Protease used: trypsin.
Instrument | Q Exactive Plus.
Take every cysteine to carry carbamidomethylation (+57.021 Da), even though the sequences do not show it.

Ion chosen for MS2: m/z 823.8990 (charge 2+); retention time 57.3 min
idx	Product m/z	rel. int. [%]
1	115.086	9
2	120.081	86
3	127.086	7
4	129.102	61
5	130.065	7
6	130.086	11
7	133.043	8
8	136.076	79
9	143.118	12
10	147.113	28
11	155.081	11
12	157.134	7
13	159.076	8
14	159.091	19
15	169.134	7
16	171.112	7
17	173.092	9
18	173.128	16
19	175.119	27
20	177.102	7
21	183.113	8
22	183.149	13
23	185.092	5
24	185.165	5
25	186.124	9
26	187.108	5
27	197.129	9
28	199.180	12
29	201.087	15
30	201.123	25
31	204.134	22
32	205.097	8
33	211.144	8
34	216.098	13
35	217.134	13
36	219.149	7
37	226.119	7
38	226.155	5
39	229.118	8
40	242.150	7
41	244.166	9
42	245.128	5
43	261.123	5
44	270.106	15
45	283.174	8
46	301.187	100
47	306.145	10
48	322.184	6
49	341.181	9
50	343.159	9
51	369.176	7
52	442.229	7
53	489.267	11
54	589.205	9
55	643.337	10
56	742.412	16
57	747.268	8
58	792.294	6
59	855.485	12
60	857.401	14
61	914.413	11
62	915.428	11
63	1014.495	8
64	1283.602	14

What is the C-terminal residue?
K = lysine.

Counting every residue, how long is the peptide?
Peptide length = 15 residues.

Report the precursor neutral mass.
By the relation M = (m/z − 1.00728) × 2, M is 1645.783 Da.

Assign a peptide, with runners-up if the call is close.
FGGDDNWIVENVPGK
Confidence: 90%

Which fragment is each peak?
120.081  imm(F)
129.102  y1-H2O
130.086  y1-NH3
147.113  y1
159.091  imm(W)
177.102  a2
186.124  y2-H2O
187.108  y2-NH3
204.134  y2
205.097  b2
283.174  y3-H2O
301.187  y3
343.159  internal-VEN
442.229  internal-VENV
643.337  y6
742.412  y7
792.294  b7
855.485  y8

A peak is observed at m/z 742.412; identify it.
What appears at m/z 742.412 is y7, namely the last 7 residues (VENVPGK), charge 1+.

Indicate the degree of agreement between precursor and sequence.
m/z (calc) = 823.8941; error = +6.0 ppm.

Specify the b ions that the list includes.
b2 and b7.

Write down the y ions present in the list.
y1, y2, y3, y6, y7 and y8.